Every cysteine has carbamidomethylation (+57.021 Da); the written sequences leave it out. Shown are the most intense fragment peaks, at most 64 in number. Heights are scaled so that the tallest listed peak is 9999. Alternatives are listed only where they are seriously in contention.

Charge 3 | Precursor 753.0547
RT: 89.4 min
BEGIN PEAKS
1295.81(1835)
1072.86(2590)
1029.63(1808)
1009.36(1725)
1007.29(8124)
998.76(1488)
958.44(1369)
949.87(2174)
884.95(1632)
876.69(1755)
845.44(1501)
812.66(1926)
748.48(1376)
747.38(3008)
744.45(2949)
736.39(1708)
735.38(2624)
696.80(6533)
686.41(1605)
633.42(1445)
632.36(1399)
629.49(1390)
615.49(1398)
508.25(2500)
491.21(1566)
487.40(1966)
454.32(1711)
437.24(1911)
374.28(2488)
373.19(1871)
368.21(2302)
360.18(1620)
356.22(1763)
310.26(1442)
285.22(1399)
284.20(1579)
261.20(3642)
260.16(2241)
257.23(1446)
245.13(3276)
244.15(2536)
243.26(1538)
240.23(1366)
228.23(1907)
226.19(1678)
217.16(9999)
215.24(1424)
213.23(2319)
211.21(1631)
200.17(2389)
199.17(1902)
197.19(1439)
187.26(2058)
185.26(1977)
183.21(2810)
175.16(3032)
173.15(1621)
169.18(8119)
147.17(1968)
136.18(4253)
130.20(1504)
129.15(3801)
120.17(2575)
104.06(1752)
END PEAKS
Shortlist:
1. LMDEQQQQVKDDIAQLLNK | 50%
2. IMDEQQQQVKDDIAQLLNK | 50%
The sequence fits with Ile and with Leu.
Precursor neutral mass: 2256.142 Da
Peaks accounted for (first sequence): 104.06: imm. M; 129.15: y1-H2O+; 147.17: y1+; 217.16: a2+; 243.26: y2-H2O+; 244.15: y2-NH3+ or y4++; 245.13: b2+; 261.20: y2+; 356.22: y3-H2O+; 360.18: b3+; 374.28: y3+; 487.40: y4+; 615.49: y5+; 686.41: y6+; 747.38: precursor-H2O+++; 845.44: a7+; 884.95: y15++; 949.87: y16++; 1007.29: y17++; 1029.63: y9+; 1072.86: y18++

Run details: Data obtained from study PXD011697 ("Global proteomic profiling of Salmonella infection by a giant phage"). Experimental condition: organism: Salmonella enterica serovar Typhimurium; material: cells; medium: M9CA medium with glucose. For digestion, trypsin was used. Data were collected on Orbitrap Fusion Lumos. Fragment tolerance: 0.5 m/z.